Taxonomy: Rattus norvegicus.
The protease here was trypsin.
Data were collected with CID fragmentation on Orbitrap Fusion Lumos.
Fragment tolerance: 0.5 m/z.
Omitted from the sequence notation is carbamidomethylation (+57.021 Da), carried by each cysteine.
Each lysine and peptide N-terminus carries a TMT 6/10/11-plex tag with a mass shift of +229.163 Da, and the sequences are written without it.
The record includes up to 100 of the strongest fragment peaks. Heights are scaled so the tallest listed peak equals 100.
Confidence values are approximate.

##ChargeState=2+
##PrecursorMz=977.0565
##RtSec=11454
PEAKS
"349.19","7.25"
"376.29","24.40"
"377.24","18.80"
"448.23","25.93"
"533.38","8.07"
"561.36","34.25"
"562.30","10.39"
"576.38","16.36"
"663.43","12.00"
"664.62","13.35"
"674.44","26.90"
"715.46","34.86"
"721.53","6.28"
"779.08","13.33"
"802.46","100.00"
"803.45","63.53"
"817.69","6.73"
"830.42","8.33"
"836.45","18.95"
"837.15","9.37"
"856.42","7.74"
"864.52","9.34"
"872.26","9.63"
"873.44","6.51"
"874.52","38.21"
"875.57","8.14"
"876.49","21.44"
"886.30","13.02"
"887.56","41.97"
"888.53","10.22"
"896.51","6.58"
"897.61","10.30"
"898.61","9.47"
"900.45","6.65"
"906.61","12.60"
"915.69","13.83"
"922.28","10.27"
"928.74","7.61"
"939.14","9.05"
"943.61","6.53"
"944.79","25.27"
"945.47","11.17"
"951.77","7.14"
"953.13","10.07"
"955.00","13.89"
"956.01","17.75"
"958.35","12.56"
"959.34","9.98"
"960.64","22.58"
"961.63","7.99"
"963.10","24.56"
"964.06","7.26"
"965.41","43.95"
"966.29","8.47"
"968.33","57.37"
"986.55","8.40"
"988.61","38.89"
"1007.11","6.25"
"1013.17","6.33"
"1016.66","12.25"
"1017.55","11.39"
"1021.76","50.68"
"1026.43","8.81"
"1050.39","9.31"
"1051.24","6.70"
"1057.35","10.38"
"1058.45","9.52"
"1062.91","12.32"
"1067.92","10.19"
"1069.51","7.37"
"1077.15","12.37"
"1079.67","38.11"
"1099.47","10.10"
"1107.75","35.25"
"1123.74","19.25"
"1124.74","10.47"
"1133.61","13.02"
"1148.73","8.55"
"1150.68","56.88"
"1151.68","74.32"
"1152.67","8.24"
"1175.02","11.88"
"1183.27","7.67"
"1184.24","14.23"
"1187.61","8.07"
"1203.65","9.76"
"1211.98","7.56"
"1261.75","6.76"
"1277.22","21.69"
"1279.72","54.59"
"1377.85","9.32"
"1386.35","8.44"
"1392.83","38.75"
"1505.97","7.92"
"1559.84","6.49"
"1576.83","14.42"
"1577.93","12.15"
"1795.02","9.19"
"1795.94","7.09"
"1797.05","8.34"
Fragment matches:
376.29 → y1
576.38 → y3
802.46 → y5
965.41 → y6
1079.67 → y7
1150.68 → y8
1279.72 → y9
1392.83 → y10
1505.97 → y11
1576.83 → y12
377.24 → b1
448.23 → b2
561.36 → b3
674.44 → b4
874.52 → b6
988.61 → b7
1151.68 → b8
1377.85 → b10
1261.75 → y9-H2O
856.42 → b6-H2O
349.19 → a1
533.38 → a3
1133.61 → b8-H2O or y8-NH3
968.33 → precursor-H2O++
562.30 → b3 isotope
875.57 → b6 isotope
966.29 → y6 isotope
1152.67 → b8 isotope
Likeliest peptide: FAILEANYPETVK (very strong, 99%)
Modified residues: only the fixed ones
Error: -2.1 ppm
Bonds covered: 10 of 12
Measured neutral mass: 1952.098 Da
Peptide ends: one end was not made by the enzyme
Stretches of unproven order: P9-E10, T11-V12